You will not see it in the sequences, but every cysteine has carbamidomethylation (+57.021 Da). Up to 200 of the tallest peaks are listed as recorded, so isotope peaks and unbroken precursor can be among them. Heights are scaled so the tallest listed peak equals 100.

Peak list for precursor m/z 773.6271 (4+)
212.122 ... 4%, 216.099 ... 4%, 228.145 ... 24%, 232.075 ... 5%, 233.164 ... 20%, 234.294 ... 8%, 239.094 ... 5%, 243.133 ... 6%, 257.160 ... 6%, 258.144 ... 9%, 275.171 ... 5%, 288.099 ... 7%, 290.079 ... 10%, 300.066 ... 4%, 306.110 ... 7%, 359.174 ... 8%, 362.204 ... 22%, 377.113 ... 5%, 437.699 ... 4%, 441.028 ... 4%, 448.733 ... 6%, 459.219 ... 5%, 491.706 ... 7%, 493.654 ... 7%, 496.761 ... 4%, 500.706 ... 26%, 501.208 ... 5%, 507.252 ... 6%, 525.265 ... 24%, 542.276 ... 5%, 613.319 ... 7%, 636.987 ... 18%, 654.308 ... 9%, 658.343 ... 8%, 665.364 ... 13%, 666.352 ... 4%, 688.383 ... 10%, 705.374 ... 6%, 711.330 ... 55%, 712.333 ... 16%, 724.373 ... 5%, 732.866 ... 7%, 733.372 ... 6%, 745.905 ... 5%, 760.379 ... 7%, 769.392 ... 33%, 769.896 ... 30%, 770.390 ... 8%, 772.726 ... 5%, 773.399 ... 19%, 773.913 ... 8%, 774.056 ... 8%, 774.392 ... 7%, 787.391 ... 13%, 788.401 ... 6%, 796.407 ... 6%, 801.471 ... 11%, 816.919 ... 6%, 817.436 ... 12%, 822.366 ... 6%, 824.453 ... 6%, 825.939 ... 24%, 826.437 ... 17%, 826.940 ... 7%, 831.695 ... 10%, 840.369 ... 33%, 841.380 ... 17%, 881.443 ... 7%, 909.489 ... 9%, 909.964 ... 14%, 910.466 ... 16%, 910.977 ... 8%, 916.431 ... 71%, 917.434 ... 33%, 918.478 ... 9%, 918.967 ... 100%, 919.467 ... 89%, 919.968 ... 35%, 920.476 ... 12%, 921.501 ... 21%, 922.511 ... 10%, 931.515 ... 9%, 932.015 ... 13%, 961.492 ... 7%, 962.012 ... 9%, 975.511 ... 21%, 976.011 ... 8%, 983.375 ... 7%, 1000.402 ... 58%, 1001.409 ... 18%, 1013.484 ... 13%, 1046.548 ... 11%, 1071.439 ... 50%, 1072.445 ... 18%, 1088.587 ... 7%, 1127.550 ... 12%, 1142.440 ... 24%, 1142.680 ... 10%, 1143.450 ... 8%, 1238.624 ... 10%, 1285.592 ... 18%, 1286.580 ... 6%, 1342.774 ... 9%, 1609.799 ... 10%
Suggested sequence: ARPWFEEPPKAVELEGLAACEGEYSQK
P(correct): 99%
Modified residues: only the fixed ones
Molecular formula: C138H207N35O44S
Mass error: +1.2 ppm
Bonds covered: 18 of 26
Organism: Homo sapiens
Measured neutral mass: 3090.479 Da
Explained peaks: internal-SQ at 216.099; b2 at 228.145; internal-AC at 232.075; internal-EL at 243.133; y2-H2O at 257.160; y2-NH3 at 258.144; y2 at 275.171; internal-CE at 290.079; y3 at 362.204; y8-H2O^2 at 491.706; y8^2 at 500.706; y8^2 iso1 at 501.208; b8^2 at 507.252; y4 at 525.265; y5 at 654.308; b5 at 658.343; y6 at 711.330; y6 iso1 at 712.333; b13-H2O^2 at 760.379; b13^2 at 769.392; b13^2 iso1 at 769.896; b13^2 iso2 at 770.390; b6 at 787.391; b6 iso1 at 788.401; b14-H2O^2 at 816.919; y7-H2O at 822.366; b14^2 at 825.939; b14^2 iso1 at 826.437; b14^2 iso2 at 826.940; y7 at 840.369; y7 iso1 at 841.380; b15-H2O^2 at 881.443; b16-H2O^2 at 909.964; b16-H2O^2 iso1 at 910.466; b16-H2O^2 iso2 at 910.977; b7 at 916.431; b7 iso1 at 917.434; b16^2 at 918.967; b16^2 iso1 at 919.467; b16^2 iso2 at 919.968; b16^2 iso3 at 920.476; b17^2 at 975.511; b17^2 iso1 at 976.011; y8-NH3 at 983.375; y8 at 1000.402; y8 iso1 at 1001.409; b8 at 1013.484; b19^2 at 1046.548; y9 at 1071.439; y9 iso1 at 1072.445; b10 at 1238.624

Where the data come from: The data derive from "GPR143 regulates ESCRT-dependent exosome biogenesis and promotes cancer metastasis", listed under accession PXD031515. The sample under study is from Homo sapiens. Data acquired on Q Exactive.